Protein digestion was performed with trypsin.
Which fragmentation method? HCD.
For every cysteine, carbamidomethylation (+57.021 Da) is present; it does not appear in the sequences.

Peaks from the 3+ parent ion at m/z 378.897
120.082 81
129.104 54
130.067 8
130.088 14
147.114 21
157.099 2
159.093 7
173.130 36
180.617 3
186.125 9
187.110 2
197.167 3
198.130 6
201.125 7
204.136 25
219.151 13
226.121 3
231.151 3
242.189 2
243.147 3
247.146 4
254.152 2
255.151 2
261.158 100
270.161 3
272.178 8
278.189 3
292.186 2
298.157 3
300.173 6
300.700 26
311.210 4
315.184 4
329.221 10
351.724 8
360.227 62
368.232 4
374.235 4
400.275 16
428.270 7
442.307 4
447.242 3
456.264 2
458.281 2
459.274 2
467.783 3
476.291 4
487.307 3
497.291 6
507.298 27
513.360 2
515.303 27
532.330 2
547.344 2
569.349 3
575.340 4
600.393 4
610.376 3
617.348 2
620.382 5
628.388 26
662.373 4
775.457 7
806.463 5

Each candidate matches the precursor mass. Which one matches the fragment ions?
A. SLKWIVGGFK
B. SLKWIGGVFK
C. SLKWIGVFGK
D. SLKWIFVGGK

D fits best. Ion types: b and y; matched: 10 for A, 10 for B, 11 for C and 15 for D.

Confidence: very strong, 99%
Peak identities: 120.082: immonium F; 129.104: y1-H2O; 130.088: y1-NH3; 147.114: y1; 157.099: internal VG; 159.093: immonium W; 173.130: a2; 180.617: y4(2+); 186.125: y2-H2O; 187.110: y2-NH3; 201.125: b2; 204.136: y2; 219.151: internal FV-CO; 242.189: internal LK; 243.147: y3-H2O; 247.146: internal FV; 254.152: y5(2+); 261.158: y3; 272.178: internal WI-CO; 300.173: internal WI; 311.210: b3-H2O; 315.184: internal KW; 329.221: b3; 360.227: y4; 428.270: internal LKW; 447.242: internal WIF; 459.274: y8-NH3(2+); 467.783: y8(2+); 487.307: a4; 497.291: b4-H2O; 507.298: y5; 515.303: b4; 575.340: internal KWIF; 600.393: a5; 610.376: b5-H2O; 620.382: y6; 628.388: b5; 775.457: b6; 806.463: y7